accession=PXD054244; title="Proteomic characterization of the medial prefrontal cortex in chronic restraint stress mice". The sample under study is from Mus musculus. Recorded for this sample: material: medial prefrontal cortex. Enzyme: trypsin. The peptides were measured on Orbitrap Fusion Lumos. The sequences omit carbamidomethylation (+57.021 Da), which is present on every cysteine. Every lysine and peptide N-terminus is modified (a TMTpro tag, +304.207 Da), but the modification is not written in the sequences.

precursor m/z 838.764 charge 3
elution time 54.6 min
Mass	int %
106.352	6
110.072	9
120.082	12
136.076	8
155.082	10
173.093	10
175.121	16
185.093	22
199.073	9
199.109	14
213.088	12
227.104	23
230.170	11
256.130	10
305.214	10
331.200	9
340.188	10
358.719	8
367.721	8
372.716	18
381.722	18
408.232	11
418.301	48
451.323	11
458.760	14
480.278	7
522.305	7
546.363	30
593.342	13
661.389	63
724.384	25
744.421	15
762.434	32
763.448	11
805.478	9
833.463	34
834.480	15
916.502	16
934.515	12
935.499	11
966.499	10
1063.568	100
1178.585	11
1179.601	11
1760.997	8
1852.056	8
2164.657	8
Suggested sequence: LQDTATATTEDPELMAFLSR - 0.99
Mods: only the fixed ones
Chemical formula: C102[13C]7H177N25[15N]2O38S
Matched intensity: 71%
Protein: GDP-fucose protein O-fucosyltransferase 4 (Fut11, Q8BHC9)
Taxon: Mus musculus
Stretches of unproven order: A7-E10, E13-L14, F17-S19
Matched peaks: 120.082 = F immonium | 155.082 = int. TA-H2O | 173.093 = int. TA | 175.121 = y1 | 185.093 = int. DP-CO | 199.109 = int. PE-CO | 213.088 = int. DP | 227.104 = int. PE | 305.214 = tag ion | 340.188 = int. PEL | 418.301 = b1 | 522.305 = y4 | 546.363 = b2 | 593.342 = y5 | 661.389 = b3 | 724.384 = y6 | 744.421 = b4-H2O | 762.434 = b4 | 805.478 = a5 | 833.463 = b5 | 916.502 = b6-H2O | 934.515 = b6 | 966.499 = y8 | 1063.568 = y9 | 1178.585 = y10